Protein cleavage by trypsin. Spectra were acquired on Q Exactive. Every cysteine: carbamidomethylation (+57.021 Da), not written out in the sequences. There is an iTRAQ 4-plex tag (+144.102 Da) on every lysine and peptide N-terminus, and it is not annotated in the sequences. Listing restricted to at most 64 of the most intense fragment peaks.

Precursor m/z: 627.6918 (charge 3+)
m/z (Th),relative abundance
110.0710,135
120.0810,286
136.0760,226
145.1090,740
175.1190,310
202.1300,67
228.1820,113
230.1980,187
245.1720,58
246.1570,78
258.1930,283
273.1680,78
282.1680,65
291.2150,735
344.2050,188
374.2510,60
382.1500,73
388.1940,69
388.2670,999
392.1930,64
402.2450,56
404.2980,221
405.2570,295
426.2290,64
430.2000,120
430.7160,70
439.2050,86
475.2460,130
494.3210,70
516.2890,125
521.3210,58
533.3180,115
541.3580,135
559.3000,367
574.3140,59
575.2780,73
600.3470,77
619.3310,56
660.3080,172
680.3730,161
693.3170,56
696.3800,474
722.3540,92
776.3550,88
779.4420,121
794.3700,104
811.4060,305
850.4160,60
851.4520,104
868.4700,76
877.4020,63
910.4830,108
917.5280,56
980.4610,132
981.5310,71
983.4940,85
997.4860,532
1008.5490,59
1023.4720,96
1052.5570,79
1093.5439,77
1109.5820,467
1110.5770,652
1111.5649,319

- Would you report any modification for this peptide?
  Negative.

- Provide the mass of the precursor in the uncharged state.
  In daltons, 1880.054, from (m/z − 1.00728) × 3.

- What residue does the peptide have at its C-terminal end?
  Lysine, K.

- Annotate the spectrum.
  291.22: y1 +K
404.30: y2 +I
541.36: y3 +H
917.53: y6 +TFQ
282.17: b1 +H
494.32: b3 +VL
851.45: b6 +NQD
426.23: b6 2+
110.07: H immonium
120.08: F immonium
145.11: cleaved tag

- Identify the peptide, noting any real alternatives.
  HVLNQDLTFQHIK - 0.99